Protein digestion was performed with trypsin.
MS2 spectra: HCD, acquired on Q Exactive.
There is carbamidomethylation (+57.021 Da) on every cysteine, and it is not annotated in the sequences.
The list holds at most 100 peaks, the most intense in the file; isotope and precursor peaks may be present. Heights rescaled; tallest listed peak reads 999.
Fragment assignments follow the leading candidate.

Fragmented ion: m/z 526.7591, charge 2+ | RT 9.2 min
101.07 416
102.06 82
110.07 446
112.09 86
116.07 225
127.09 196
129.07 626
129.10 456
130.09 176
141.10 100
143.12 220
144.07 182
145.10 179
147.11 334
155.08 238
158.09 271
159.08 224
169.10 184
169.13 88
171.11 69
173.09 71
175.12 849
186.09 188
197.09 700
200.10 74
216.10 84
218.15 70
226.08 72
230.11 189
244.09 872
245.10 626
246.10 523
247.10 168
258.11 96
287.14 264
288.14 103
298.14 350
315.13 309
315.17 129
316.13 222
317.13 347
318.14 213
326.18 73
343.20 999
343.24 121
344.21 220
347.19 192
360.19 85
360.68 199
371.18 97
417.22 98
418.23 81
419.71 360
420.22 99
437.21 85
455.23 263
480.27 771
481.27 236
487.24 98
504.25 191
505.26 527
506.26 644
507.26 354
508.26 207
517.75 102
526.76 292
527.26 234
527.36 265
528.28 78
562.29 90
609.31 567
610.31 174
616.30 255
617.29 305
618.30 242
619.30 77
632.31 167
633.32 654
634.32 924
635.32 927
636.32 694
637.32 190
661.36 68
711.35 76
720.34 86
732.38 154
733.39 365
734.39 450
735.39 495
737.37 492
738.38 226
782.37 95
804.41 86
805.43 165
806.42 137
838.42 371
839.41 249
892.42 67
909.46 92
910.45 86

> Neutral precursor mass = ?
1051.504 Da, from (m/z − 1.00728) × 2.

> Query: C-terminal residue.
R (arginine).

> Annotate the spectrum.
175.12	y1+
480.27	y4+
609.31	y5+
737.37	y6+
838.42	y7+
419.71	y7++
909.46	y8+
455.23	y8++
144.07	b1+
158.09	y1-NH3+
326.18	y3-NH3+
720.34	y6-NH3+
360.19	y6-H2O++
360.68	y6-NH3++
892.42	y8-NH3+
197.09	b2-H2O+
298.14	b3-H2O+
116.07	a1+
517.75	p-H2O++
526.76	p++
101.07	immonium Q
102.06	immonium E
110.07	immonium H
112.09	immonium R-NH3
481.27	y4+ isotope
527.26	p++ isotope
610.31	y5+ isotope
738.38	y6+ isotope

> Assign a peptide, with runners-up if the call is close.
[+42.0106]-TATQEHPAR [high]

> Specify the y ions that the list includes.
y1, y4, y5, y6, y7 and y8.

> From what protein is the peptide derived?
DNA/RNA-binding protein Alba-like domain-containing protein (D9Q98_010040, A0A9D4TMK7), residues 2 to 10.

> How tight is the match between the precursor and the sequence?
Referenced to the computed m/z of 526.7596, the error is -1.0 ppm.